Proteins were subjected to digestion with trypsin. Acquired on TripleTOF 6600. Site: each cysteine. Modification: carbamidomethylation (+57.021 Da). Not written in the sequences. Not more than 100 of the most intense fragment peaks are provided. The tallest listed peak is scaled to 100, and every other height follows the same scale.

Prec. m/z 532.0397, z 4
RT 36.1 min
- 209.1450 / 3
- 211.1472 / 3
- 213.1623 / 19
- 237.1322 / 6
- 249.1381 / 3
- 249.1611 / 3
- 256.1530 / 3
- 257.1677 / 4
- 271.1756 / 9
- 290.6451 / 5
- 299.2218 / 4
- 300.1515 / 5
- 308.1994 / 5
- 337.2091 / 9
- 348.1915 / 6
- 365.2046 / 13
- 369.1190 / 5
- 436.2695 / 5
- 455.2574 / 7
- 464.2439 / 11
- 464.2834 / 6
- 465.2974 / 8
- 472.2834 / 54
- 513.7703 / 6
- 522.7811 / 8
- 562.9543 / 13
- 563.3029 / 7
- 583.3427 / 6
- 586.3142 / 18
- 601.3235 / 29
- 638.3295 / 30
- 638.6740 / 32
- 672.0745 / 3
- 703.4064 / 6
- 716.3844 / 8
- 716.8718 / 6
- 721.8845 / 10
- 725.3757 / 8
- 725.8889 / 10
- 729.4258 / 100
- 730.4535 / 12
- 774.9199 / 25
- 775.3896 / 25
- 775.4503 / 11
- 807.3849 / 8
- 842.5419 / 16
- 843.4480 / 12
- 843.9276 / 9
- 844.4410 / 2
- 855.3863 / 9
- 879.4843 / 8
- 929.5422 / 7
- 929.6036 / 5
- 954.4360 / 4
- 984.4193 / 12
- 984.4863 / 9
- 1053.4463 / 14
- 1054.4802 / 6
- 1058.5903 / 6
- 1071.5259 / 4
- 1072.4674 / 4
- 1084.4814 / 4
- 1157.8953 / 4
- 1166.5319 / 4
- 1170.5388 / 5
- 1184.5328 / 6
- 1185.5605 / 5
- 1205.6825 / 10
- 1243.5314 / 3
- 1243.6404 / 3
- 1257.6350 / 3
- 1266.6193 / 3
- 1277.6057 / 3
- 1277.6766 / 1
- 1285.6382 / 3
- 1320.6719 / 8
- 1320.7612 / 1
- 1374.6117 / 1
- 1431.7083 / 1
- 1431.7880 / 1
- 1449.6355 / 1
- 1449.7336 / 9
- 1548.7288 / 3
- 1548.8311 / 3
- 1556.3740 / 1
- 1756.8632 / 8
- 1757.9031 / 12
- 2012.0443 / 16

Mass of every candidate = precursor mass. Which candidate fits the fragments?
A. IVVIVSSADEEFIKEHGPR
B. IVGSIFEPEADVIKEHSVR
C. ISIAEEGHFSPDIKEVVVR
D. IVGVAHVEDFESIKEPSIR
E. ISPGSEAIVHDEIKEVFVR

Answer: D (IVGVAHVEDFESIKEPSIR). Ion types: b and y; matched: 3 for A, 5 for B, 4 for C, 19 for D and 1 for E.

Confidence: 99%
Fragment assignments: 209.1450 int HV-28, 213.1623 b2, 237.1322 int HV, 271.1756 y2-17, 365.2046 y6^2, 455.2574 y4-17, 472.2834 y4, 583.3427 y5-18, 586.3142 y15^3, 601.3235 y5, 638.3295 y17^3, 638.6740 y17^3 isotope, 716.3844 y12-18^2, 716.8718 y12-17^2, 725.3757 y12^2, 725.8889 y12^2 isotope, 729.4258 y6, 774.9199 y13^2, 842.5419 y7, 843.4480 y14^2, 929.5422 y8, 1058.5903 y9, 1205.6825 y10, 1320.6719 y11, 1431.7083 y12-18, 1449.7336 y12, 1548.8311 y13, 1756.8632 y15, 2012.0443 y18